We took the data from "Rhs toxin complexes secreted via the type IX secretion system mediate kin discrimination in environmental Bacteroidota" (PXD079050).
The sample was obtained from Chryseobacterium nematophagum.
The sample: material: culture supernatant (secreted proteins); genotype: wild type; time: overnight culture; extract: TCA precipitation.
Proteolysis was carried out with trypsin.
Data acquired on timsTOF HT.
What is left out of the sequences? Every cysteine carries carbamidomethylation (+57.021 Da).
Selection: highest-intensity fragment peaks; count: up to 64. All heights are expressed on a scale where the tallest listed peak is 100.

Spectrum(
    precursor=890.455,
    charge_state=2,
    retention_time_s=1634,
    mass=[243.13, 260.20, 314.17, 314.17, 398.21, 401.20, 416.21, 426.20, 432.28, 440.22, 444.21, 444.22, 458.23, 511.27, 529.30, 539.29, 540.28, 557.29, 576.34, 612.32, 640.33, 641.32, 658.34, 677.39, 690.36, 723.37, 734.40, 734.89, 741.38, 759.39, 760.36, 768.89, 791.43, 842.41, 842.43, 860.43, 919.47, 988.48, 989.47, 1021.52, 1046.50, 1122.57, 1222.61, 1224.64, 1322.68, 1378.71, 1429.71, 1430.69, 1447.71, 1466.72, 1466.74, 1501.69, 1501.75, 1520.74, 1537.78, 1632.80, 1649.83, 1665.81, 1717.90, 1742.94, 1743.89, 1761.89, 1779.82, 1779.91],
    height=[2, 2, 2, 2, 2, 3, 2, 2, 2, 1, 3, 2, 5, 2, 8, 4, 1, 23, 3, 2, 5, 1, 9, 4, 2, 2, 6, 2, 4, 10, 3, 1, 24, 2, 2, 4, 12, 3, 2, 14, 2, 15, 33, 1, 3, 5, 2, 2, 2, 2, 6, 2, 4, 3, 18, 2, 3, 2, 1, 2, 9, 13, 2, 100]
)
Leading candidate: LEASGVTTTQ[Deamidated]GGTGSTAIK
Estimated confidence: 99%
Mods: deamidation on Q10
Formula: C73H126N20O31
Calculated monoisotopic mass: 1778.8898 Da
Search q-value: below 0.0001
Source protein: T9SS C-terminal target domain-containing protein (D1632_04700, A0A3M7LCL1)
Protein positions: 322-340
Taxon: Chryseobacterium nematophagum
Neutral mass: 1778.895 Da
Ions assigned: [(243.13, "b2"), (260.20, "y2"), (314.17, "b3"), (401.20, "b4"), (432.28, "y4"), (440.22, "b5-H2O"), (458.23, "b5"), (511.27, "y11^2"), (529.30, "a6"), (539.29, "b6-H2O"), (557.29, "b6"), (576.34, "y6"), (612.32, "y13^2"), (640.33, "b7-H2O"), (658.34, "b7"), (677.39, "y7"), (690.36, "y15^2"), (734.40, "y8"), (741.38, "b8-H2O"), (759.39, "b8"), (791.43, "y9"), (842.43, "b9-H2O"), (860.43, "b9"), (989.47, "b10"), (1021.52, "y11"), (1046.50, "b11"), (1122.57, "y12"), (1322.68, "y14"), (1466.72, "y16"), (1520.74, "y17-NH3"), (1537.78, "y17"), (1779.91, "precursor")]